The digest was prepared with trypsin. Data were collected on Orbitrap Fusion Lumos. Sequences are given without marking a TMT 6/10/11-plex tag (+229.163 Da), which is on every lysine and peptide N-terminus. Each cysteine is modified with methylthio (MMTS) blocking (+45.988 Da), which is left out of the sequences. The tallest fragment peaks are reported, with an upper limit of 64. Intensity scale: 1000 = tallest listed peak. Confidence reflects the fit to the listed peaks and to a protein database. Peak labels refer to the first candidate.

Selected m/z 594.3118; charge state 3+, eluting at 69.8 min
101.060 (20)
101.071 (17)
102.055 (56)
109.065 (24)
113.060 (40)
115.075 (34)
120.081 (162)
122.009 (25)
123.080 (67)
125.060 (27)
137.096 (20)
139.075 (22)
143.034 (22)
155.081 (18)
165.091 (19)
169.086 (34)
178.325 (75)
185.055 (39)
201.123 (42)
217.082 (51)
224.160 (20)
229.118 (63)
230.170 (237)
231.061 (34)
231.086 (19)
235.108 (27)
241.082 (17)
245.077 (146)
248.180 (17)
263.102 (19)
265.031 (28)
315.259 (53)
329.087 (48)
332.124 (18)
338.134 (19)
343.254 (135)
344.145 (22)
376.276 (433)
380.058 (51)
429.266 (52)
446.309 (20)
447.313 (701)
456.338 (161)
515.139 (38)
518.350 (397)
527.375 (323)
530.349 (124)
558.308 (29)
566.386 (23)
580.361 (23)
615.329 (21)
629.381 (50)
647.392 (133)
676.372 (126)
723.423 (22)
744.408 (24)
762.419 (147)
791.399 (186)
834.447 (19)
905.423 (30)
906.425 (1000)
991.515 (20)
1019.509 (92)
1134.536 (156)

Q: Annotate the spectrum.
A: y1 = 376.276, y2 = 447.313, y2++ = 224.160, y3 = 518.350, y4 = 647.392, y5 = 762.419, b1 = 343.254, b2 = 456.338, b3 = 527.375, b4 = 676.372, b5 = 791.399, b6 = 906.425, b7 = 1019.509, b8 = 1134.536, y4-H2O = 629.381, y5-H2O = 744.408, a1 = 315.259, a7 = 991.515, internal-DL-CO = 201.123, internal-DE-CO = 217.082, internal-DL = 229.118, internal-DD = 231.061, internal-DE = 245.077, internal-CD = 265.031, internal-DDL = 344.145, internal-CDD = 380.058, imm. E = 102.055, tag ion = 230.170

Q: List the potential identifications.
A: ILACDDLDEAAK
Confidence in the match: high

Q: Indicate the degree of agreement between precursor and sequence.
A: The m/z calculates to 594.3124, so the error is -0.9 ppm.

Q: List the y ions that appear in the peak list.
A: y1, y2, y3, y4 and y5.

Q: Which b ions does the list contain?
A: b1, b2, b3, b4, b5, b6, b7 and b8.

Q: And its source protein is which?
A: Succinate--CoA ligase [ADP-forming] subunit beta, mitochondrial (Sucla2, Q9Z2I9), residues 427 to 438.